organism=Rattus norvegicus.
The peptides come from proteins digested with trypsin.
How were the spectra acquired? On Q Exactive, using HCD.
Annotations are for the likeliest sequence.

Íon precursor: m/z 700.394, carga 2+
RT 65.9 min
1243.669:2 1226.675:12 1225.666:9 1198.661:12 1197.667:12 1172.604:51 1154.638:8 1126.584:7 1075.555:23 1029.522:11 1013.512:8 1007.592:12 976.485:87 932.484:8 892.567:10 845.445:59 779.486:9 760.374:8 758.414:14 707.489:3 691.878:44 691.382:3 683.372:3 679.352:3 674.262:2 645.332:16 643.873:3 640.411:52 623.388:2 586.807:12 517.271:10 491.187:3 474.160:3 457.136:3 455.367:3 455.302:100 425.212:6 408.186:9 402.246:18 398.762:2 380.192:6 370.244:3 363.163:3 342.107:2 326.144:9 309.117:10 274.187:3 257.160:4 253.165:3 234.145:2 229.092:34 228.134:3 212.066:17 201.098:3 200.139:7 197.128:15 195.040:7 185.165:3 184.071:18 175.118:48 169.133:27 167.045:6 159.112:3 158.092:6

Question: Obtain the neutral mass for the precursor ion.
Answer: By the relation M = (m/z − 1.00728) × 2, M is 1398.773 Da.

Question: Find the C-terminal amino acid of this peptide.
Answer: Arginine, symbol R.

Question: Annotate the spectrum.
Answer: 175.118 [y1] | 274.187 [y2] | 640.411 [y6] | 398.762 [y7^2] | 455.302 [y8^2] | 229.092 [b2] | 491.187 [b4] | 760.374 [b6] | 1013.512 [b9] | 1225.666 [b11] | 158.092 [y1-17] | 257.160 [y2-17] | 370.244 [y3-17] | 623.388 [y6-17] | 779.486 [y7-17] | 892.567 [y8-17] | 1007.592 [y9-17] | 212.066 [b2-17] | 474.160 [b4-17] | 201.098 [a2] | 1197.667 [a11] | 691.382 [parent-18^2] | 691.878 [parent-17^2] | 1198.661 [a11 isotope] | 1226.675 [b11 isotope]

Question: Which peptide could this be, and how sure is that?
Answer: {"NNFDLRPGVIVR": "99%"}
Likely co-fragmented peptide: NNPVMSLQDQVR [z=2] - 326.144 [b3] | 402.246 [y3] | 425.212 [b4] | 517.271 [y4] | 645.332 [y5] | 758.414 [y6] | 845.445 [y7] | 976.485 [y8] | 1075.555 [y9] | 1172.604 [y10]